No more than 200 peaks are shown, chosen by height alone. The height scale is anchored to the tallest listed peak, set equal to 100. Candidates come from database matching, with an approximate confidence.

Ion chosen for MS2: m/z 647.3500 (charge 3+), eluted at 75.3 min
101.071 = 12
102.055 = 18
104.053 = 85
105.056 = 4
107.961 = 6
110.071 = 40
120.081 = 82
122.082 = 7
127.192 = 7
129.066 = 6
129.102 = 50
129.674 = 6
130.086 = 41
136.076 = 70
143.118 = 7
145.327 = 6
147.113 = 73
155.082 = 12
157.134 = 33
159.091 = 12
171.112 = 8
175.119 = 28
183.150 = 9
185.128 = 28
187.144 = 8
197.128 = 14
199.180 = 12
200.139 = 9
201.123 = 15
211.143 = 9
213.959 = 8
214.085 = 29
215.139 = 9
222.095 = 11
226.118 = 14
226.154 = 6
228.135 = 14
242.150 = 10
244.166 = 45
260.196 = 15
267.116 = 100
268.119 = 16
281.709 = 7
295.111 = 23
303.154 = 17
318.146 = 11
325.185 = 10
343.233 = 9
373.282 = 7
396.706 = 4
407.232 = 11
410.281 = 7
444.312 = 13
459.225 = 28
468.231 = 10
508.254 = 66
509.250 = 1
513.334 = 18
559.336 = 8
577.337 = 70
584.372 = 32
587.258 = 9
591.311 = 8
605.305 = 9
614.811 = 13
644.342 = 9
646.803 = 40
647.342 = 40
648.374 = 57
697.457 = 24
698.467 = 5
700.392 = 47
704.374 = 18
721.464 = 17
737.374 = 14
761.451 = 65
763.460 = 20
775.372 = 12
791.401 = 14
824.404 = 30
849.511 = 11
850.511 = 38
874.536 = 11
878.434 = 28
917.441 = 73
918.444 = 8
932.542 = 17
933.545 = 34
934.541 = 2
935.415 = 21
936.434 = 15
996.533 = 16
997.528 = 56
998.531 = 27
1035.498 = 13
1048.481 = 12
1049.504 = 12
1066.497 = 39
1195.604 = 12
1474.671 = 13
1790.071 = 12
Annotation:
immonium E 102.06
immonium M 104.05
immonium M iso1 105.06
immonium H 110.07
y1-H2O 129.10
y1-NH3 130.09
y1 147.11
internal-LAG 242.15
y2 260.20
b6 2+ 303.15
internal-GIM[Oxidation] 318.15
y3-CH4SO 343.23
y3 407.23
b10-H2O 2+ 459.23
b10 2+ 468.23
b5 508.25
y5 577.34
y6-CH4SO 584.37
b6 605.31
y7-CH4SO 697.46
b7 704.37
y7 761.45
b8 791.40
y8 874.54
b10-H2O 917.44
b10-H2O iso1 918.44
b11-H2O 1048.48
b11 1066.50
Sequence: AHVEAPVSGSMILAGIM[Oxidation]LK - secure, 98%
Modifications: oxidation on M17
Elemental formula: C85H146N22O25S2
Theoretical neutral mass: 1939.0271 Da
Precursor mass error: +0.6 ppm
Measured neutral mass: 1939.028 Da
Residues the ladder does not order: A1-A5, G9-S10, L13-A14, G15-I16

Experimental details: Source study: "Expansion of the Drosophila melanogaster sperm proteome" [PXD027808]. The analysed material came from Drosophila melanogaster. Proteolysis: trypsin. Mass spectrometer used: Q Exactive.